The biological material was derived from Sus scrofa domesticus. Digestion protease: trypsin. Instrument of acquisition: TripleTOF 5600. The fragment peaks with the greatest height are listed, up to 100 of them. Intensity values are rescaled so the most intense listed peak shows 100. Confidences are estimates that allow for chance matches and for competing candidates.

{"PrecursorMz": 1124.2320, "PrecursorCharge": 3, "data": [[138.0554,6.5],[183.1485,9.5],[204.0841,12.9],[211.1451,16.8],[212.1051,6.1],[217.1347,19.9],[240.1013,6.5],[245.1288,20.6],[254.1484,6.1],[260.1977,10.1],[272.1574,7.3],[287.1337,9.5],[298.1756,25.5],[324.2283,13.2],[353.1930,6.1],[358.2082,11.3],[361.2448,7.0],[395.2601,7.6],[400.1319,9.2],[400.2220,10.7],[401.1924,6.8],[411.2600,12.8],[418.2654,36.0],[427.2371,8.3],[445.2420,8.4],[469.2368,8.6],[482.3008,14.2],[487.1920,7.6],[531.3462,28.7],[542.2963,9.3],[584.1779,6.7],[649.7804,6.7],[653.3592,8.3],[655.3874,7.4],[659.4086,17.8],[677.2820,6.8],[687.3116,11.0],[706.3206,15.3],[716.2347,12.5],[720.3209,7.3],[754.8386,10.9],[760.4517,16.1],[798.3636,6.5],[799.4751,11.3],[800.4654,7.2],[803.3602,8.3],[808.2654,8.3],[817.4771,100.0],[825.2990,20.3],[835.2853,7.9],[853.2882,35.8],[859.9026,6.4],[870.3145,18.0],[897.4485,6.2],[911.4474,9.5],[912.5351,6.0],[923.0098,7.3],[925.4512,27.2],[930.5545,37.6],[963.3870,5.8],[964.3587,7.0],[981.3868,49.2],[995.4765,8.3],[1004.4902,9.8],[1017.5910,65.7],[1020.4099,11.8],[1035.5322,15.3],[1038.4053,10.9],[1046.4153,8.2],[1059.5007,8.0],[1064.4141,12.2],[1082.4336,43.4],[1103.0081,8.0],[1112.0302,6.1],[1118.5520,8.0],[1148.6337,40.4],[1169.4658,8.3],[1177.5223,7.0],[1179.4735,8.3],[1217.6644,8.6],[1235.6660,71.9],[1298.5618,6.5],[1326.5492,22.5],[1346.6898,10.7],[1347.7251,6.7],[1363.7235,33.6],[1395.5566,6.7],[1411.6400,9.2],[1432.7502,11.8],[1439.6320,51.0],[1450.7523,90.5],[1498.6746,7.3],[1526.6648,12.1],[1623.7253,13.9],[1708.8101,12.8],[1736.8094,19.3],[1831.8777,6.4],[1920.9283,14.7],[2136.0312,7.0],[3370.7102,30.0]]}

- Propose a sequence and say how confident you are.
  (pyro)-QQC(cam)DNSHKTPFISPLLASQSMSIGTQIGTLK, 0.99

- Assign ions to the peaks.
  * 183.1485 = int. PL-CO
* 211.1451 = int. PL
* 212.1051 = a2
* 217.1347 = int. PF-CO
* 240.1013 = b2
* 245.1288 = int. PF
* 260.1977 = y2
* 287.1337 = int. ASQ
* 298.1756 = int. ISP
* 324.2283 = int. PLL
* 353.1930 = int. SHK
* 361.2448 = y3
* 400.1319 = b3
* 400.2220 = int. LASQ
* 411.2600 = int. ISPL
* 418.2654 = y4
* 445.2420 = int. PFIS
* 482.3008 = int. PLLAS
* 531.3462 = y5
* 542.2963 = int. PFISP
* 659.4086 = y6
* 716.2347 = b6
* 720.3209 = b12^2
* 754.8386 = b13-H2O^2
* 760.4517 = y7
* 799.4751 = y8-H2O
* 803.3602 = b14-H2O^2
* 817.4771 = y8
* 825.2990 = a7
* 835.2853 = b7-H2O
* 853.2882 = b7
* 859.9026 = b15-H2O^2
* 923.0098 = y18^2
* 925.4512 = b16^2
* 930.5545 = y9
* 963.3870 = b8-H2O
* 964.3587 = b8-NH3
* 981.3868 = b8
* 995.4765 = b18-H2O^2
* 1004.4902 = b18^2
* 1017.5910 = y10
* 1059.5007 = b19-H2O^2
* 1064.4141 = b9-H2O
* 1082.4336 = b9
* 1103.0081 = b20-H2O^2
* 1112.0302 = b20^2
* 1118.5520 = precursor-NH3^3
* 1148.6337 = y11
* 1179.4735 = b10
* 1217.6644 = y12-H2O
* 1235.6660 = y12
* 1298.5618 = a11
* 1326.5492 = b11
* 1346.6898 = y13-NH3
* 1363.7235 = y13
* 1411.6400 = a12
* 1432.7502 = y14-H2O
* 1439.6320 = b12
* 1450.7523 = y14
* 1498.6746 = a13
* 1526.6648 = b13
* 1623.7253 = b14
* 1708.8101 = a15
* 1736.8094 = b15
* 1831.8777 = b16-H2O
* 1920.9283 = b17
* 2136.0312 = b19

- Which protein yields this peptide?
  Acrosin-binding protein (ACRBP, Q29016), residues 390 to 420 (other genes whose proteins hold it: 1).